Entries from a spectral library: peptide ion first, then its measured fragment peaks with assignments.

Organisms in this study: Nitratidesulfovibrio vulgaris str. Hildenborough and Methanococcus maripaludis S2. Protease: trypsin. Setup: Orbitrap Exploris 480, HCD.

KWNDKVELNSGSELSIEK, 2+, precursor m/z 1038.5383
115.386 7
115.397 21
115.441 10
115.453 29
115.509 12
129.102 33 y1-H2O
147.113 11 y1
258.145 16 y2-H2O
276.156 28 y2
298.156 11 b2-NH3
389.241 18 y3
412.204 6 b3-NH3
429.224 11 b3
476.272 41 y4
527.228 7 b4-NH3
544.252 53 b4
589.357 24 y5
643.321 6
672.348 35 b5
718.394 6 y6
743.418 6 a6
744.356 10 b13++
744.863 11 b13++ iso1
753.405 23 b6-H2O
771.418 36 b6
800.908 6 b14++
801.409 9 b14++ iso1
805.435 8 y7
826.911 7
835.416 18 b15-H2O++
835.913 21 b15-NH3++
844.419 14 b15++
862.461 15 y8
881.448 19 y16++
891.967 8 b16-H2O++
892.456 13 b16-NH3++
900.458 27 b7
900.946 10
922.956 13
923.451 16
949.490 23 y9
965.484 24 b17++
965.985 35 y17-NH3++
974.491 36 y17++
1013.541 25 b8
1015.518 6
1020.534 8
1021.019 12
1029.538 55 prec-H2O++
1030.026 100 prec-NH3++
1031.008 31
1063.535 34 y10
1127.593 15 b9
1176.618 28 y11
1272.651 7
1287.651 6 y12-H2O
1305.655 50 y12
1358.672 7 b12
1404.719 36 y13
1487.739 8
1488.737 8
1532.819 21 y14
1600.807 10 b14
1648.866 8
Confidence in the match: firm, 99%

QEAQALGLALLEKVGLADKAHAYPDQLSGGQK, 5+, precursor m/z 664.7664
101.071 27 a1
120.082 12
129.103 34 y1-H2O
136.076 27 Y immonium
143.118 13 LG-CO internal
147.114 11 y1
157.134 20 AL-CO internal
171.114 14 LG internal
185.129 13 AL internal
200.103 22 AQ internal
213.088 15 PD internal
230.114 16 a2
242.152 15 QL internal
258.111 14 b2
329.146 21 b3
341.146 12 PDQ internal
389.216 31 y4
440.179 25 b4-NH3
456.725 17 y9-NH3++
457.212 12 b4
465.240 55 y9++
476.249 100 y5
510.232 19 b5-H2O
511.217 33 b5-NH3
528.243 31 b5
589.334 44 y6
641.336 17 b6
656.343 13
680.342 22 b7-H2O
681.329 17 b7-NH3
698.349 33 b7
699.371 14 y7-H2O
700.369 16 y7-NH3
701.363 12
717.390 20 y7
729.414 18
738.066 15 y21+++
738.386 14
748.369 14
772.380 21
774.401 12
775.747 29 y22+++
790.945 14
791.779 21
792.425 15
794.455 13
813.445 36 y23+++
831.456 12
832.424 17 y8
837.129 49 y24+++
843.442 19
862.802 16
875.997 17
882.476 13 b9
893.827 48 y26+++
905.162 13
905.485 25
905.802 13
928.477 25 y18++
929.476 57 y9
978.013 19 y19++
982.541 13
1046.565 12
1102.589 16
Confidence in the match: firm, 99%